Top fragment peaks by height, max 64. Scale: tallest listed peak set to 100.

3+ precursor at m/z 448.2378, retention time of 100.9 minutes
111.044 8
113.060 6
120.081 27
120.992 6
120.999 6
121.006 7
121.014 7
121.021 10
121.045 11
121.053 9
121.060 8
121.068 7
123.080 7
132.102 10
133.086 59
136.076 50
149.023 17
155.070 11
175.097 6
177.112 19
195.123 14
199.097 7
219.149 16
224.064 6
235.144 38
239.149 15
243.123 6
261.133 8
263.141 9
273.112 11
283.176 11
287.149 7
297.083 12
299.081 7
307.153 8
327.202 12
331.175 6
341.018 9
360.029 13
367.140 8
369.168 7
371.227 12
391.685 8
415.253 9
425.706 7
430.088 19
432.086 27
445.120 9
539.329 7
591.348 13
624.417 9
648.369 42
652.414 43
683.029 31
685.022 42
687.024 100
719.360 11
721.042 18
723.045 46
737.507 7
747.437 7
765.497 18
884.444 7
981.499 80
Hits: {"VYVPSHLFHML": 0.90}
Mods: none
Molecular formula: C65H95N15O14S
Theoretical neutral mass: 1341.6904 Da
Mass error: +0.9 ppm
Source protein: [Pyruvate dehydrogenase (acetyl-transferring)] kinase isozyme 3, mitochondrial (PDK3, Q15120)
Observed mass: 1341.692 Da
Assigned peaks:
y1	132.10
y7	884.44
y8	981.50
b2	263.14
a2	235.14
int PSHLFH	719.36
Imm-F	120.08
Imm-Y	136.08

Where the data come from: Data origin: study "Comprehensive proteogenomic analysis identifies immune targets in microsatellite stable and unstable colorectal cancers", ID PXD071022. The sample was sourced from Homo sapiens. No enzymatic digestion preceded the measurement of these peptides. The peptides were measured on Orbitrap Ascend.